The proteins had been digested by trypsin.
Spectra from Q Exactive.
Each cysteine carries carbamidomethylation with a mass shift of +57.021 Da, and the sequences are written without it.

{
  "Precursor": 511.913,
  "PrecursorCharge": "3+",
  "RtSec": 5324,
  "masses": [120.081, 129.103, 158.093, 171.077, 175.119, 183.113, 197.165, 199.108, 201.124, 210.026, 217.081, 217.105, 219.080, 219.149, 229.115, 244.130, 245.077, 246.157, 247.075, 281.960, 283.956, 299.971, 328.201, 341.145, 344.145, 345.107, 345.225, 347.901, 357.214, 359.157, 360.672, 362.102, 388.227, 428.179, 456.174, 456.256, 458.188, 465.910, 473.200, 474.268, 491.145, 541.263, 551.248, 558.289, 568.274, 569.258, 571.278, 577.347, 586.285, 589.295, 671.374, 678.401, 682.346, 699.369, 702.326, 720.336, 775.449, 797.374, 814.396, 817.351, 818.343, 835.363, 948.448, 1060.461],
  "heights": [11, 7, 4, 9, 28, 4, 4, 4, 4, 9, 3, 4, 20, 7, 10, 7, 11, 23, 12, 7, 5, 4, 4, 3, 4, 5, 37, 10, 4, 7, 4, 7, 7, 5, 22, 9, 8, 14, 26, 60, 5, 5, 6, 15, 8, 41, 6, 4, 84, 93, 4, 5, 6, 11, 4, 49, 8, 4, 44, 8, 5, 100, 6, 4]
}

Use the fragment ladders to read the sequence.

A precursor at m/z 511.913 with charge 3+ means a neutral mass of 1532.717 Da.

y ladder, starting at 19.018 for water plus a proton, read from the C-terminus:
y1 175.119: +156.101 = R
y2 246.157: +71.038 = A
y3 345.225: +99.068 = V
y4 474.268: +129.043 = E
y5 589.295: +115.027 = D
y6 720.336: +131.041 = M
y7 835.363: +115.027 = D
y8 948.448: +113.085 = L/I
Gap between the last y ion and the whole peptide (MH+): 585.28 = a gap (residues unknown)

b series, N-terminal residue first, counted from a proton (1.007):
b2 244.130: +243.123 = maybe D + K, or R + S; order not shown
b3 359.157: +115.027 = D
b4 473.200: +114.043 = N
b5 586.285: +113.085 = L/I
b6 699.369: +113.084 = L/I
b7 814.396: +115.027 = D
b9 1060.461: +246.065 = maybe D + M; order not shown

That gives (243.123 Da)DNLLDMDEVAR; these steps do not settle the rest. Leu and Ile weigh the same, so both are written L.

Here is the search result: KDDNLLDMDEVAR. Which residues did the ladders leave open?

KD accounts for the 243.123 gap (calc. 243.122).
Total: 1532.714 Da calculated, 1532.717 Da from the precursor.

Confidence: 0.99
Marked peaks:
158.09 y1-NH3
171.08 b3-H2O++
175.12 y1
217.08 internal-DE-CO
219.08 internal-DM-CO
244.13 b2
245.08 internal-DE
246.16 y2
247.08 internal-DM
328.20 y3-NH3
341.15 b3-H2O
344.15 internal-DEV
345.11 internal-DDN
345.23 y3
359.16 b3
360.67 y6++
362.10 internal-DMD
456.17 b4-NH3
456.26 y4-H2O
458.19 internal-DDNL
473.20 b4
474.27 y4
491.15 internal-DMDE
558.29 a5
568.27 b5-H2O
569.26 b5-NH3
586.29 b5
589.30 y5
671.37 a6
682.35 b6-NH3
699.37 b6
702.33 y6-H2O
720.34 y6
797.37 b7-NH3
814.40 b7
817.35 y7-H2O
818.34 y7-NH3
835.36 y7
948.45 y8
1060.46 b9